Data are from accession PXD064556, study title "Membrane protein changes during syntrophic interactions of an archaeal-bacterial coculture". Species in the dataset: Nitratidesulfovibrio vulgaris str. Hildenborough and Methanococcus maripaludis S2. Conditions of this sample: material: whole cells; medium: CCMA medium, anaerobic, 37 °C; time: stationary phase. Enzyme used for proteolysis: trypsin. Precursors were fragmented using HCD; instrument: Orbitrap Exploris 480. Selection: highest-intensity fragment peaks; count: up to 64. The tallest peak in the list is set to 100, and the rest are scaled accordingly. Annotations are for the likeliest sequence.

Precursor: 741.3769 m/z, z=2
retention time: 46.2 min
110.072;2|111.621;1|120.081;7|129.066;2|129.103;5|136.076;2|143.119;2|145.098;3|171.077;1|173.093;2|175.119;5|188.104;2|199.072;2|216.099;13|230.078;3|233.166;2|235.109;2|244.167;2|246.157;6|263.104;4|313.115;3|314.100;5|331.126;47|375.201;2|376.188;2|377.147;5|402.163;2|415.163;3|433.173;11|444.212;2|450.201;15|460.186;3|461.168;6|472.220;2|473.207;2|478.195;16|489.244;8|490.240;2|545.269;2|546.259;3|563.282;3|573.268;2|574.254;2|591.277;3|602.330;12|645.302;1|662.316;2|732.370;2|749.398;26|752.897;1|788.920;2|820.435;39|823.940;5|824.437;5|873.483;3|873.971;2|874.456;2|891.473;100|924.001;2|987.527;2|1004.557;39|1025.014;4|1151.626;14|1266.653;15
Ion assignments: 175.119 [y1 +R]; 246.157 [y2 +A]; 375.201 [y3 +E]; 489.244 [y4 +N]; 602.330 [y5 +L]; 749.398 [y6 +F]; 820.435 [y7 +A]; 891.473 [y8 +A]; 1004.557 [y9 +I]; 1151.626 [y10 +F]; 1266.653 [y11 +D]; 216.099 [b2 +TN]; 331.126 [b3 +D]; 478.195 [b4 +F]; 591.277 [b5 +I]; 662.316 [b6 +A]; 472.220 [y4-NH3]; 987.527 [y9-NH3]; 199.072 [b2-NH3]; 313.115 [b3-H2O]; 314.100 [b3-NH3]; 460.186 [b4-H2O]; 461.168 [b4-NH3]; 573.268 [b5-H2O]; 574.254 [b5-NH3]; 188.104 [a2]; 450.201 [a4]; 563.282 [a5]; 732.370 [p-H2O^2+]; 230.078 [internal ND]; 235.109 [internal DF-CO]; 263.104 [internal DF]; 376.188 [internal DFI]; 377.147 [internal NDF]; 120.081 [F immonium]
Leading candidate: TNDFIAAFLNEAR (99%)
Mods: none; Elemental formula: C66H100N18O21; Theoretical neutral mass: 1480.7310 Da; Error: +5.5 ppm; Share of listed intensity explained: 84%; Cleavages seen: 11 of 12; Protein's organism: Nitratidesulfovibrio vulgaris; Observed mass: 1480.739 Da; Order not fixed by the main ion series: T1-N2